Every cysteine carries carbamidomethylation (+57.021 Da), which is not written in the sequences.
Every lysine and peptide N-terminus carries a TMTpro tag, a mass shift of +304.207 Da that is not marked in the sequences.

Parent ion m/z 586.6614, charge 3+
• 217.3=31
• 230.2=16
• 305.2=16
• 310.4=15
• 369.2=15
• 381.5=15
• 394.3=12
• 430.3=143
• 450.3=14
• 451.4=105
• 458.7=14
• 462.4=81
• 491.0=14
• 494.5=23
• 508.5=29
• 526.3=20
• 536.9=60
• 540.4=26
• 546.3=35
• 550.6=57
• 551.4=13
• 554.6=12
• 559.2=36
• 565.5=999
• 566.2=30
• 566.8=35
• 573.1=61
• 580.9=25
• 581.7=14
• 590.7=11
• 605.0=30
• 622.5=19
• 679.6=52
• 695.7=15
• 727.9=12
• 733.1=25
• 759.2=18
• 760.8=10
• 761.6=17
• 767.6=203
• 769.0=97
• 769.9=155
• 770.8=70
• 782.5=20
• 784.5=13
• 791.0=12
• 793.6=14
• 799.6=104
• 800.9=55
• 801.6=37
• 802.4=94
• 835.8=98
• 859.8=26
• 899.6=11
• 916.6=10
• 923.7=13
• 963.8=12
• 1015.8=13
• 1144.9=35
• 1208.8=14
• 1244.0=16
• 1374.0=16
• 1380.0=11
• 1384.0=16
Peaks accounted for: y1 +K at 451.4, y2 +V at 550.6, y3 +E at 679.6, y5 +GV at 835.8, b5^2 at 462.4, b7^2 +GV at 540.4, b8^2 +E at 605.0, p-H2O^3 at 580.9, y2 13C at 551.4
Candidates:
1. RM[Oxidation]EADGVEVK, probability 99%
Chemical formula: C62[13C]14H130N16[15N]4O24S; Intensity explained: 15%; Bond coverage: 4 of 9; Protein's organism: Mus musculus; Stretches of unproven order: R1-D5, G6-V7

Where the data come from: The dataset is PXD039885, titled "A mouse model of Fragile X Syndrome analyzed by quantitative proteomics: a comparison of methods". The specimen is from Mus musculus. Sample conditions: material: cerebellum; tmt mix: wild type and Fmr1 knockout. Digestion protease: trypsin. Instrument = Orbitrap Eclipse; fragmentation = HCD. Fragment tolerance: 0.5 m/z.